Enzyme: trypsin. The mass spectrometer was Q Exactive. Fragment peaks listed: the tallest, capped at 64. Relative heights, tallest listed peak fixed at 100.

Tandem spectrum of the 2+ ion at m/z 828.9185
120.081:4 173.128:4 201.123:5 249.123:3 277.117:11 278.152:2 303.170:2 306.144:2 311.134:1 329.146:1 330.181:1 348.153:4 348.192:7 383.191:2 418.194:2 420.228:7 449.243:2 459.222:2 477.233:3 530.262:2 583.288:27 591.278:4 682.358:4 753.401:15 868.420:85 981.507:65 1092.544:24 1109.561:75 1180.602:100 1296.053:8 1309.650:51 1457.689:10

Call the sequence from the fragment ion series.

The precursor, m/z 828.9185 with charge state 2+, has neutral mass 1655.822 Da.

y ladder from the C-terminus, baseline water + proton = 19.018:
y2 278.152: +259.134 = possibly K + M (order not shown)
y4 420.228: +142.076 = tentatively A + A
y5 583.288: +163.060 = Y
y6 682.358: +99.070 = V
y7 753.401: +71.043 = A
y8 868.420: +115.019 = D
y9 981.507: +113.087 = L/I
y10 1109.561: +128.054 = Q
y11 1180.602: +71.041 = A
y12 1309.650: +129.048 = E
Last y -> MH+ (whole peptide): 347.18 = an unassigned stretch

b ladder, read from the N-terminal end, beginning with a proton (1.007):
b2 201.123: +200.116 = possibly L/I + S, or T + V (order not shown)
b3 348.192: +147.069 = F
b4 477.233: +129.041 = E

These singly charged ions give only part of the sequence: {200.116}FEAQLDAVY{142.076}{259.134}. L = Leu or Ile.

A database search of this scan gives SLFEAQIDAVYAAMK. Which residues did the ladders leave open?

200.116: SL, 200.116 by calculation
142.076: AA, 142.074 by calculation
259.134: MK, 259.135 by calculation
Total: 1655.823 Da calculated, 1655.822 Da from the precursor.

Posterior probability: 99%
Annotation: {"y2": 278.15, "y4": 420.23, "y5": 583.29, "y6": 682.36, "y7": 753.40, "y8": 868.42, "y9": 981.51, "y10": 1109.56, "y11": 1180.60, "y12": 1309.65, "b2": 201.12, "b3": 348.19, "b4": 477.23, "y10-NH3": 1092.54, "b3-H2O": 330.18, "b4-H2O": 459.22, "b5-H2O": 530.26, "a2": 173.13, "int(FE-CO)": 249.12, "int(FE)": 277.12, "int(YAA)": 306.14, "int(EAQ-H2O)": 311.13, "int(EAQ)": 329.15, "int(FEA)": 348.15, "F immonium": 120.08}